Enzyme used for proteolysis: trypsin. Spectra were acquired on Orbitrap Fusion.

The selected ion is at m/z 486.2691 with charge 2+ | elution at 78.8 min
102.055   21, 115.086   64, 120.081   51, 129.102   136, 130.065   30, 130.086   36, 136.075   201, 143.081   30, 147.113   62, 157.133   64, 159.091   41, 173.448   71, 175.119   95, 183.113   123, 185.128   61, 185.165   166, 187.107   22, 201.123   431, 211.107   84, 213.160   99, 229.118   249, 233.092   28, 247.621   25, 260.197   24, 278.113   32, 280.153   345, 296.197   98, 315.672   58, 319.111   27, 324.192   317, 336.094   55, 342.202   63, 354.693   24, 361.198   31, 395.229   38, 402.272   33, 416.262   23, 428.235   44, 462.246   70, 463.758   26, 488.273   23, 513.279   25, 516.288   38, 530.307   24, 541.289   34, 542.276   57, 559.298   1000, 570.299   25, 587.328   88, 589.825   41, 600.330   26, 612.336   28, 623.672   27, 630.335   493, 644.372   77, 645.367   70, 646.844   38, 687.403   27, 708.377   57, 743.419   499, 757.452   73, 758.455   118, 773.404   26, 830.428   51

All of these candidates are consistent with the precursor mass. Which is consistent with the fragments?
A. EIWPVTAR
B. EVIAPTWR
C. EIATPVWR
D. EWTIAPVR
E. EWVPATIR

Option B, EVIAPTWR. Matching the b and y ions to the spectrum gives 1 for A, 10 for B, 2 for C, 1 for D and 1 for E.

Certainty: 0.99
Identified fragments:
- y1, 175.119
- y2, 361.198
- y3, 462.246
- y4, 559.298
- y4 2+, 280.153
- y5, 630.335
- y5 2+, 315.672
- y6, 743.419
- b2, 229.118
- b3, 342.202
- y4-H2O, 541.289
- y4-NH3, 542.276
- b2-H2O, 211.107
- b3-H2O, 324.192
- b4-H2O, 395.229
- a1, 102.055
- a2, 201.123
- int. IA-CO, 157.133
- int. IA, 185.128
- int. VI-CO, 185.165
- int. VI, 213.160
- imm. W, 159.091